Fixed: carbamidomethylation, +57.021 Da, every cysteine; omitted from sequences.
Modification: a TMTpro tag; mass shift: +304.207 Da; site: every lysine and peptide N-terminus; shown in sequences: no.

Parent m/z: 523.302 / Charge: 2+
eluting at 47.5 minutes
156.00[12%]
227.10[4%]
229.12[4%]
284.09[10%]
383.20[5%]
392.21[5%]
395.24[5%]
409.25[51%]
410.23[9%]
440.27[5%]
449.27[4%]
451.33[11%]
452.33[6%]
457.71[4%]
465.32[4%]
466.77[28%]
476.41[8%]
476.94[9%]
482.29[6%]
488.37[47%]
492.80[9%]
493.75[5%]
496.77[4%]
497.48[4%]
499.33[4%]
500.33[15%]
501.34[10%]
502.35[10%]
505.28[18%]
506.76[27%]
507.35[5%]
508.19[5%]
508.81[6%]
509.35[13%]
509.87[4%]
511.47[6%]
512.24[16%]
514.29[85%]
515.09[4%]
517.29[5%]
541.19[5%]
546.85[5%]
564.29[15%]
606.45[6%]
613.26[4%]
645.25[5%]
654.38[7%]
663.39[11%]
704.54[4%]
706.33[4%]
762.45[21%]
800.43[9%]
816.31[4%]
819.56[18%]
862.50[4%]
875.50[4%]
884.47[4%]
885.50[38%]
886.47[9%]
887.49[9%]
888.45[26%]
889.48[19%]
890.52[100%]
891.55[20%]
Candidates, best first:
1) SLTGVGAH, 99%
Molecular formula: C39[13C]7H77N11[15N]2O14; Explained intensity: 40%; Precursor neutral mass: 1044.589 Da
Fragment matches: 156.00 is y1 | 227.10 is y2 | 284.09 is y3 | 383.20 is y4 | 392.21 is b1 | 440.27 is y5 | 505.28 is b2 | 514.29 is prec-H2O++ | 541.19 is y6 | 606.45 is b3 | 654.38 is y7 | 663.39 is b4 | 762.45 is b5 | 819.56 is b6 | 862.50 is a7 | 890.52 is b7 | 891.55 is b7 iso1

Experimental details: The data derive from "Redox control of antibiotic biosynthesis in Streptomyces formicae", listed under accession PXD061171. The specimen is from Streptomyces formicae. Recorded for this sample: material: whole-cell biomass; medium: SFM agar; time: 5 days growth. The digestion used trypsin. Instrument: Orbitrap Eclipse, CID. MS2 resolution: low (0.5 m/z tolerance).